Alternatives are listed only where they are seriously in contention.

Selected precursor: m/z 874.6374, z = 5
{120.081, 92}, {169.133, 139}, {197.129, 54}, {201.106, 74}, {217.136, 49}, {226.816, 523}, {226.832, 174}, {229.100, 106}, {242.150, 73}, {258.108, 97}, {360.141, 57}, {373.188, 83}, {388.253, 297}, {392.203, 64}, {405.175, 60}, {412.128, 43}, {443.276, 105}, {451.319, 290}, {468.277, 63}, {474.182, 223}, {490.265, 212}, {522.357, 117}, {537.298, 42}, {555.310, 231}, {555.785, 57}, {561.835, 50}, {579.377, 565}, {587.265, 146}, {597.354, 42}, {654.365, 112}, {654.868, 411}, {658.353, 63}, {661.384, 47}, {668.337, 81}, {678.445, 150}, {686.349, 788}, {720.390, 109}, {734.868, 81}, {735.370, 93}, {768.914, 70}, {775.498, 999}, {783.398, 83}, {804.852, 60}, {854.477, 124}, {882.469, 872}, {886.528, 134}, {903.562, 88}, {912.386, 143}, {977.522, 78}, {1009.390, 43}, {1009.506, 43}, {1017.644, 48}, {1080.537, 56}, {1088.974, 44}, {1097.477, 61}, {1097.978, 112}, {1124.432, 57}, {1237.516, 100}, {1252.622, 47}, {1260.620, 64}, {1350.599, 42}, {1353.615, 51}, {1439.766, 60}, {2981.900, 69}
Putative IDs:
* (+304.21)-YSMPVPMMNIIN(+0.98)GGEHADNNVDIQEFMIQPVGAK(+304.21), 0.60
* (+304.21)-YSMPVPMMNIINGGEHADN(+0.98)NVDIQEFMIQPVGAK(+304.21), 0.10
* (+304.21)-YSMPVPMMNIINGGEHADNN(+0.98)VDIQEFMIQPVGAK(+304.21), 0.10
Peak identities (best match):
imm. F	120.081
int PV-CO	169.133
int PV	197.129
int MP-CO	201.106
int MP	229.100
int IQ	242.150
int QE	258.108
int PMM	360.141
int MIQ	373.188
y5++	388.253
int QEF	405.175
y1	451.319
b1	468.277
int PMMN	474.182
y2	522.357
b2-H2O	537.298
b2	555.310
y3	579.377
int PMMNI	587.265
a3	658.353
b3-H2O	668.337
y4	678.445
b3	686.349
y5	775.498
b4	783.398
a5	854.477
b5	882.469
y6-NH3	886.528
y6	903.562

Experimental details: The digest was prepared with trypsin. Measurements were performed with Orbitrap Fusion Lumos as the instrument.